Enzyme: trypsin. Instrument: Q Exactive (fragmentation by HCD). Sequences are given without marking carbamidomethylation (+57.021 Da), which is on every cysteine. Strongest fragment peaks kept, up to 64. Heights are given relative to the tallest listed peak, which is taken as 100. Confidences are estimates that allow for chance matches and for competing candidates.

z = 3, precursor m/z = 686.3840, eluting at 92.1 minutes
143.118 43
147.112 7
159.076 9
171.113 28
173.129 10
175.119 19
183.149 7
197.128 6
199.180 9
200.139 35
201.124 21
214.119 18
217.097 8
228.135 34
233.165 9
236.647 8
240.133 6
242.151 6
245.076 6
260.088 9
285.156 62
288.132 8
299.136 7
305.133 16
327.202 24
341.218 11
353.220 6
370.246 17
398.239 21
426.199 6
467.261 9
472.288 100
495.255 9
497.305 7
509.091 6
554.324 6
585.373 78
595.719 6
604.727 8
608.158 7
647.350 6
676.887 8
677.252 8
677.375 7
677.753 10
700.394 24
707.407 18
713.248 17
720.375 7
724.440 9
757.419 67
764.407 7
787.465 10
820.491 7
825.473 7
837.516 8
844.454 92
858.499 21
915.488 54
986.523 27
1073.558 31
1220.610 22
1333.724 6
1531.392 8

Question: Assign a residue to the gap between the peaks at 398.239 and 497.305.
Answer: Observed 99.066, residue mass 99.068, matched to valine (V).

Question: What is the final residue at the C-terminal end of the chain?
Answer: The residue is arginine (R).

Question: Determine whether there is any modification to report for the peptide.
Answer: No, there is none to report.

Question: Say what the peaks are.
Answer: 175.119 y(1), 472.288 y(4), 236.647 y(4)^2, 585.373 y(5), 700.394 y(6), 757.419 y(7), 844.454 y(8), 915.488 y(9), 986.523 y(10), 1073.558 y(11), 1220.610 y(12), 1333.724 y(13), 171.113 b(2), 285.156 b(3), 398.239 b(4), 497.305 b(5), 724.440 b(7), 837.516 b(8), 228.135 y(4)-NH3^2, 707.407 b(7)-NH3, 820.491 b(8)-NH3, 143.118 a(2), 370.246 a(4), 159.076 int SA, 173.129 int SL-CO, 201.124 int SL, 214.119 int VN, 260.088 int SGD, 327.202 int NIV, 341.218 int LNI

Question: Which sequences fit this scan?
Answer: GLNIVNLLFSAASGDLPSLR
Posterior probability: 99%